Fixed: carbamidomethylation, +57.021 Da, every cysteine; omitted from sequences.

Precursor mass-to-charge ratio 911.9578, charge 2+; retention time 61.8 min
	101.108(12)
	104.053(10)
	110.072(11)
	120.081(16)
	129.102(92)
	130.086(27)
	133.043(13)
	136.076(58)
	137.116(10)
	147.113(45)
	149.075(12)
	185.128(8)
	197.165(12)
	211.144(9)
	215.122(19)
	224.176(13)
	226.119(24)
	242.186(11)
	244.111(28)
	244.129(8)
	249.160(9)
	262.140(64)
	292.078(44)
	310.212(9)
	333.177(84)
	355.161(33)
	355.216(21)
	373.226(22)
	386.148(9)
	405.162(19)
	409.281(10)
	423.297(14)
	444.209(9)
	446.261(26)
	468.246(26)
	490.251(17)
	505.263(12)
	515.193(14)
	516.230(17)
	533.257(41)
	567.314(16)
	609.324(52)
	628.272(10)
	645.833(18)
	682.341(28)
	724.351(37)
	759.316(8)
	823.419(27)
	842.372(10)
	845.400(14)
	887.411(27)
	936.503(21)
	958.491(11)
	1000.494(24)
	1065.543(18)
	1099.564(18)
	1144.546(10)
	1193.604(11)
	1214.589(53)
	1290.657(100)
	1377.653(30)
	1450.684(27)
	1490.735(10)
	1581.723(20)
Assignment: KLMCPQEIVDYIADK (secure)
Calculated monoisotopic mass: 1821.9005 Da
Share of listed intensity explained: 84%
Bonds covered: 13 of 14
Precursor neutral mass: 1821.901 Da
Annotated peaks:
	101.108(12) = a1
	104.053(10) = imm(M)
	110.072(11) = none
	120.081(16) = none
	129.102(92) = y1-H2O
	130.086(27) = y1-NH3
	133.043(13) = imm(C(cam))
	136.076(58) = imm(Y)
	137.116(10) = none
	147.113(45) = y1
	149.075(12) = none
	185.128(8) = int(IA)
	197.165(12) = none
	211.144(9) = none
	215.122(19) = none
	224.176(13) = b2-H2O
	226.119(24) = int(PQ)
	242.186(11) = b2
	244.111(28) = none
	244.129(8) = y2-H2O
	249.160(9) = none
	262.140(64) = y2
	292.078(44) = int(MC)
	310.212(9) = none
	333.177(84) = y3
	355.161(33) = int(PQE)
	355.216(21) = b3-H2O
	373.226(22) = b3
	386.148(9) = int(CPQ)
	405.162(19) = int(LMC)
	409.281(10) = none
	423.297(14) = none
	444.209(9) = b7^2
	446.261(26) = y4
	468.246(26) = int(PQEI)
	490.251(17) = none
	505.263(12) = a4
	515.193(14) = int(CPQE)
	516.230(17) = b4-NH3
	533.257(41) = b4
	567.314(16) = int(PQEIV)
	609.324(52) = y5
	628.272(10) = none
	645.833(18) = y11^2
	682.341(28) = int(PQEIVD)
	724.351(37) = y6
	759.316(8) = none
	823.419(27) = y7
	842.372(10) = none
	845.400(14) = none
	887.411(27) = b7
	936.503(21) = y8
	958.491(11) = none
	1000.494(24) = b8
	1065.543(18) = y9
	1099.564(18) = b9
	1144.546(10) = none
	1193.604(11) = y10
	1214.589(53) = b10
	1290.657(100) = y11
	1377.653(30) = b11
	1450.684(27) = y12
	1490.735(10) = b12
	1581.723(20) = y13

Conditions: The sample originates from Homo sapiens. Recorded for this sample: strain: HEK293; material: cells; extract: total proteome; method: SILAC labelling; fraction: 10. The method of fragmentation was HCD.